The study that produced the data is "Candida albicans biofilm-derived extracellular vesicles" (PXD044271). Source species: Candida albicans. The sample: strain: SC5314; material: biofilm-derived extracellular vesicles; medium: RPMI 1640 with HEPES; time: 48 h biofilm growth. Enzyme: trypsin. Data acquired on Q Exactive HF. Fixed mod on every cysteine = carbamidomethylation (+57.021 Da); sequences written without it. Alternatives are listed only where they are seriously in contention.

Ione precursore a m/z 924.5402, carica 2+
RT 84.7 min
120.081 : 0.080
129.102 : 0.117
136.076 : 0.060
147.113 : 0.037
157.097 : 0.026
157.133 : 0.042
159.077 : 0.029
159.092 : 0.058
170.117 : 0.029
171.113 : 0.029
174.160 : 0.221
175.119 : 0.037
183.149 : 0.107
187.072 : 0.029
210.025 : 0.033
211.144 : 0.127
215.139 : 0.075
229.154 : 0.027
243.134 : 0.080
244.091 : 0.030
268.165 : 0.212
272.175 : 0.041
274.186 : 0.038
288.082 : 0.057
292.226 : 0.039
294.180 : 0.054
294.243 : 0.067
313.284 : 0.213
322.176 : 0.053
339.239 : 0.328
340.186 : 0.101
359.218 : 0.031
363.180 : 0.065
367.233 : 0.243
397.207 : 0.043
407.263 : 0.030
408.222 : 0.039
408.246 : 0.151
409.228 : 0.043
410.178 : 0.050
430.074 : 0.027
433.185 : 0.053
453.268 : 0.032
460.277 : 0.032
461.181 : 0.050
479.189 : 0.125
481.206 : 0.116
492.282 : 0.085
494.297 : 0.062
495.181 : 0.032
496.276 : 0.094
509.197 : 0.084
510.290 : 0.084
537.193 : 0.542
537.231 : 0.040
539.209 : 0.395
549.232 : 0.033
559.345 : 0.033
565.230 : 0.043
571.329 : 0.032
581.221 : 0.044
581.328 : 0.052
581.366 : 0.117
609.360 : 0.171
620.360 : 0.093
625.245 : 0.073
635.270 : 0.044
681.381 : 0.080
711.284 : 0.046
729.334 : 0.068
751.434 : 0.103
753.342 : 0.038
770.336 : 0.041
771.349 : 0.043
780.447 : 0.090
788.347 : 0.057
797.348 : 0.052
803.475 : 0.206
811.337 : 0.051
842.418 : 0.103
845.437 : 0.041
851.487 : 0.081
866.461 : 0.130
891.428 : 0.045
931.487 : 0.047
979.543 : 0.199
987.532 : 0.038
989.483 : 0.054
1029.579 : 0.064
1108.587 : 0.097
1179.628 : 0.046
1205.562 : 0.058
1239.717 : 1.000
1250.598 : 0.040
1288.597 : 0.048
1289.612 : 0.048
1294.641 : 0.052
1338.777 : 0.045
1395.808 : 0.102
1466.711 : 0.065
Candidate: ELPLGVPLEIEVVAIEK
Chance of being right: 0.99
Mods: none; Chemical formula: C86H146N18O26; Monoisotopic mass: 1847.0656 Da; Matched intensity: 34%; Bond coverage: 9 of 16; Taxon: Candida albicans; Stretches of unproven order: E1-L2, P7-L8, E9-V12, A14-E16
Peak identities:
m/z 129.10: y1-H2O
m/z 147.11: y1
m/z 215.14: a2
m/z 243.13: b2
m/z 268.17: internal PLG
m/z 322.18: b3-H2O
m/z 340.19: b3
m/z 367.23: internal PLGV
m/z 453.27: b4
m/z 460.28: y4
m/z 492.28: b5-H2O
m/z 510.29: b5
m/z 559.35: y5
m/z 581.37: a6
m/z 609.36: b6
m/z 620.36: y11++
m/z 681.38: internal PLEIEV
m/z 803.48: y15++
m/z 1029.58: y9
m/z 1239.72: y11
m/z 1338.78: y12
m/z 1395.81: y13